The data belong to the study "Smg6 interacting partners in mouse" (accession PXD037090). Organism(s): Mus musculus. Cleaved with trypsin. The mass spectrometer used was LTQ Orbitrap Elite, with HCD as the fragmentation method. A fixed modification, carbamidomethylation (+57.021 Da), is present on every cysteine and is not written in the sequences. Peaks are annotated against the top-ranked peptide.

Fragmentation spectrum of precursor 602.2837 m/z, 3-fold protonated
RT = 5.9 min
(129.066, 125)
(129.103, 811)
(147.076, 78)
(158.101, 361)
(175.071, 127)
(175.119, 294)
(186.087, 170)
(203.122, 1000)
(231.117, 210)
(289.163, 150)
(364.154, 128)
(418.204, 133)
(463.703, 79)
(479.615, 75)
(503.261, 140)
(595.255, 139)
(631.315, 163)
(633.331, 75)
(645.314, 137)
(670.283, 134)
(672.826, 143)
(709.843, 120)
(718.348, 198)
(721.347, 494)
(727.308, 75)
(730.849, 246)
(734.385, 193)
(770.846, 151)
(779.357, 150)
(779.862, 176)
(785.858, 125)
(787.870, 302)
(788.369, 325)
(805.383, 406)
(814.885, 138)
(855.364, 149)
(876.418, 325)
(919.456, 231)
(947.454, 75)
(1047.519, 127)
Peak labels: y1 +R 175.119, y2 +N 289.163, y3 +E 418.204, y5 +SK 633.331, y6 +T 734.385, y8 +GQ 919.456, y9 +Q 1047.519, y11^2 +NQ 645.314, y13^2 +GN 730.849, y14^2 +N 787.870, b2 +MV 231.117, y14-NH3^2 779.357, a2 203.122, y14-NH3^2 iso1 779.862, y14^2 iso1 788.369
ID: MVNGNNQQGQTSKENR (99%)
Modifications: none | Elemental formula: C69H117N27O28S | Monoisotopic mass: 1803.8282 Da | Precursor mass error: +0.6 ppm | Intensity explained: 43% | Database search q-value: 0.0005 | Protein: HORMA domain-containing protein 1 (Hormad1, Q9D5T7) | Position in protein: 342-357 | Organism: Mus musculus